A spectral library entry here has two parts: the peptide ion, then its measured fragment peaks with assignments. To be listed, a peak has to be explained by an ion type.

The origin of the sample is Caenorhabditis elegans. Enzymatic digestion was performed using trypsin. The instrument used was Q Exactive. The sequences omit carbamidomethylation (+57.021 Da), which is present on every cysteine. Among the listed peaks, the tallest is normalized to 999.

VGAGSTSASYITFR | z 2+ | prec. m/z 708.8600
129.102 / 962 a2
136.075 / 575 imm(Y)
157.097 / 724 b2
228.133 / 746 b3
277.152 / 237 int(YI)
423.237 / 201 y3
536.317 / 216 y4
699.376 / 330 y5
786.409 / 892 y6
857.442 / 352 y7
944.478 / 938 y8
1045.522 / 999 y9
1189.559 / 574 y11
Probability correct: 99%

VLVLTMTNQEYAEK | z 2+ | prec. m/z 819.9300
129.102 / 105 y1-18
185.165 / 541 a2
213.160 / 999 b2
312.227 / 547 b3
326.245 / 73 int(LVL)
347.190 / 106 y3
704.839 / 99 y12-18^2
881.398 / 130 y7
982.448 / 363 y8
1113.493 / 328 y9
1214.525 / 532 y10
1327.627 / 329 y11
Probability correct: 90%